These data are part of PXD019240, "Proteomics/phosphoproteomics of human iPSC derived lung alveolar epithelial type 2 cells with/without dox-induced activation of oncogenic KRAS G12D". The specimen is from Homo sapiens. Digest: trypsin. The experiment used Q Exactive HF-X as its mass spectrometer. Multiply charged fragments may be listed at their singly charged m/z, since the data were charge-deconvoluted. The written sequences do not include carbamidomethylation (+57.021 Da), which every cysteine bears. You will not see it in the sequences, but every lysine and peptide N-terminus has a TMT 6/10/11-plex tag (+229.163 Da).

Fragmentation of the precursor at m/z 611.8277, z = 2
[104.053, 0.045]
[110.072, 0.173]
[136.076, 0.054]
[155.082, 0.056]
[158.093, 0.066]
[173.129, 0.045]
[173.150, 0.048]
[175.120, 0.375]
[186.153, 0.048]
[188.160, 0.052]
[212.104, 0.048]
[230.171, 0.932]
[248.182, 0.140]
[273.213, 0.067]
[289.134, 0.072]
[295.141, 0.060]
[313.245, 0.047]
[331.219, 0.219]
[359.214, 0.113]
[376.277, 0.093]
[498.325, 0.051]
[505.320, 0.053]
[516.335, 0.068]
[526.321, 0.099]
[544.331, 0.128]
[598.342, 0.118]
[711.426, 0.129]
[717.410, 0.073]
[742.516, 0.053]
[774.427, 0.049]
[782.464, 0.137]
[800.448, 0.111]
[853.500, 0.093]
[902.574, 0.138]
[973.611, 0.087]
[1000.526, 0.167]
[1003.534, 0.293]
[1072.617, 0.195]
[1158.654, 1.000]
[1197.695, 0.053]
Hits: {"EM[+15.9949]GVIAAMR": "high, 90%"}
PTMs: oxidation on M2
Molecular formula: C48[13C]4H92N13[15N]O15S2
Calculated mass: 1221.6413 Da
Precursor mass error: -0.3 ppm
Matched intensity: 42%
Cleavages seen: 3 of 8
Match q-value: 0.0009
From protein: Cold shock domain-containing protein E1 (CSDE1, O75534)
Protein positions: 349-357
Organism: Homo sapiens
Observed mass: 1221.641 Da
Peak labels:
104.05  imm. M
158.09  y1-NH3
175.12  y1
230.17  intact tag
289.13  y2-NH3
331.22  a1
359.21  b1
598.34  b4-CH4SO
711.43  b5-CH4SO
717.41  y7
782.46  b6-CH4SO
800.45  y8-CH4SO
853.50  b7-CH4SO